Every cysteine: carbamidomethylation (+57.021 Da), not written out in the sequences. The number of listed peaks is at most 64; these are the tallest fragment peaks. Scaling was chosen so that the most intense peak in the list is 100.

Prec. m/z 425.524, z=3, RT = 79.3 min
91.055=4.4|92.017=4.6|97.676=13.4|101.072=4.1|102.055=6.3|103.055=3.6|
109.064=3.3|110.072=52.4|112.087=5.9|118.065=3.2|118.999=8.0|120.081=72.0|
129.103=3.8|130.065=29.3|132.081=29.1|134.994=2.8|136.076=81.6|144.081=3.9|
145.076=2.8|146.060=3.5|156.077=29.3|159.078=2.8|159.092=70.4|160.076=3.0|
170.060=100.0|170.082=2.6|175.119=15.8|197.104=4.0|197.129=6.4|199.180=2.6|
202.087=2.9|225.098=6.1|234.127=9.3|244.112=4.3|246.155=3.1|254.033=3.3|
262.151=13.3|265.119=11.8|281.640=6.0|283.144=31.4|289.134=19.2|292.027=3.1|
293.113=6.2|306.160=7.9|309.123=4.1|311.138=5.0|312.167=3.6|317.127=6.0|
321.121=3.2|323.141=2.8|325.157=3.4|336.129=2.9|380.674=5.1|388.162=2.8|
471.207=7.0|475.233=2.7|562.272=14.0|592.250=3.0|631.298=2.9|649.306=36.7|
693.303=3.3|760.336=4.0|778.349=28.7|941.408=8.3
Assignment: WFYESHYSR (99%)
Modified residues: none; Formula: C61H75N15O16; Calculated monoisotopic mass: 1273.5516 Da; Backbone bonds with an ion: 6 of 8; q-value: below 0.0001; Species: Leishmania tarentolae; Order taken from the database: W1-F2, H6-Y7
Fragment annotation:
* 102.055 = imm. E
* 110.072 = imm. H
* 112.087 = imm. R-NH3
* 120.081 = imm. F
* 136.076 = imm. Y
* 159.092 = imm. W
* 175.119 = y1
* 197.104 = int. SH-CO
* 225.098 = int. SH
* 262.151 = y2
* 265.119 = int. YE-CO
* 281.640 = y4 2+
* 283.144 = int. FY-CO
* 293.113 = int. YE
* 306.160 = a2
* 311.138 = int. FY
* 325.157 = y5 2+
* 380.674 = y6-H2O 2+
* 388.162 = int. SHY
* 471.207 = y7 2+
* 562.272 = y4
* 631.298 = y5-H2O
* 649.306 = y5
* 760.336 = y6-H2O
* 778.349 = y6
* 941.408 = y7

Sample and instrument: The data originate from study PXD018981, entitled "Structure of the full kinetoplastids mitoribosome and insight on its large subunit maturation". Organisms in this study: Leishmania tarentolae and Trypanosoma cruzi cruzi. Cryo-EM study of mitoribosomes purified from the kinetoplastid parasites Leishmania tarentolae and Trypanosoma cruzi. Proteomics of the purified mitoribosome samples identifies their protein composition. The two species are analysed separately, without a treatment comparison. Digest: trypsin. Mass spectrometer: Q Exactive. Fragmentation method: HCD.